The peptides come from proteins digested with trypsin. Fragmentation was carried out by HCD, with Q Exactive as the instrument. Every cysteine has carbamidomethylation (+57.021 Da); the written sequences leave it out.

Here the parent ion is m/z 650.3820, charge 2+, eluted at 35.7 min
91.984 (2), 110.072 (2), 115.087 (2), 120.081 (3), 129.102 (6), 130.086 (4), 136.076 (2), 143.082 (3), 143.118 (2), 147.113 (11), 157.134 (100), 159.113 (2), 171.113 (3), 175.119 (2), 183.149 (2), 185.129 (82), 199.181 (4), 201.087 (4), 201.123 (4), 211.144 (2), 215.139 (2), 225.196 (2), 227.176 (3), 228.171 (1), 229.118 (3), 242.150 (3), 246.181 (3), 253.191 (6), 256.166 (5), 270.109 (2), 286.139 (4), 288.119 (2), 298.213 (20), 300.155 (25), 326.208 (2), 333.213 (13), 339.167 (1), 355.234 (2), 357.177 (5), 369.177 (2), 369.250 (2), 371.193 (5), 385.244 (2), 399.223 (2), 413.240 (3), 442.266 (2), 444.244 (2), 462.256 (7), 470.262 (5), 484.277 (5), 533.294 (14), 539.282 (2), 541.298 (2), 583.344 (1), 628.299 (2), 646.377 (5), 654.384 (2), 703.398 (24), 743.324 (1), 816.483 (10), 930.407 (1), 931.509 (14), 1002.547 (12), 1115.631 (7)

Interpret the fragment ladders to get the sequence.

The precursor ion (m/z 650.3820, charge 2+) has a neutral mass of 1298.749 Da.

y ions, from the C-terminus, starting at water plus a proton (19.018):
y1 147.113: +128.095 = K
y2 246.181: +99.068 = V
y3 333.213: +87.032 = S
y4 462.256: +129.043 = E
y5 533.294: +71.038 = A
y6 646.377: +113.083 = L/I
y7 703.398: +57.021 = G
y8 816.483: +113.085 = L/I
y9 931.509: +115.026 = D
y10 1002.547: +71.038 = A
y11 1115.631: +113.084 = L/I
From the last y ion to the whole peptide (MH+): 184.13 = a gap that may be A + L/I (this step gives no order)

b series, N-terminal end first, starting from the mass of a proton (1.007):
b2 185.129: +184.122 = a gap that may be A + L/I (this step gives no order)
b3 298.213: +113.084 = L/I
b4 369.250: +71.037 = A
b5 484.277: +115.027 = D
b7 654.384: +170.107 = a gap that may be A + V, or G + L/I (this step gives no order)

Combined: [184.122 Da]LADLGLAESVK. These steps give only the mass of each gap. Each L may be isoleucine.

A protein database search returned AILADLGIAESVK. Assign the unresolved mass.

AI weighs 184.121, for the gap of 184.122.
Total: 1298.745 Da calculated, 1298.749 Da from the precursor.

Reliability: 99%
Annotated peaks: 147.113 = y1 | 246.181 = y2 | 333.213 = y3 | 462.256 = y4 | 533.294 = y5 | 646.377 = y6 | 703.398 = y7 | 816.483 = y8 | 931.509 = y9 | 1002.547 = y10 | 1115.631 = y11 | 185.129 = b2 | 298.213 = b3 | 369.250 = b4 | 484.277 = b5 | 654.384 = b7 | 129.102 = y1-H2O | 130.086 = y1-NH3 | 228.171 = y2-H2O | 444.244 = y4-H2O | 157.134 = a2 | 143.118 = int(LG-CO) | 171.113 = int(LG) | 199.181 = int(IL-CO) | 201.087 = int(AE) | 201.123 = int(DL-CO) | 227.176 = int(IL) | 229.118 = int(DL) | 242.150 = int(GIA) | 270.109 = int(AES-H2O) | 286.139 = int(DLG) | 288.119 = int(AES) | 300.155 = int(LAD) | 355.234 = int(LGIA) | 357.177 = int(ADLG) | 371.193 = int(GIAE) | 399.223 = int(DLGI) | 413.240 = int(ILAD)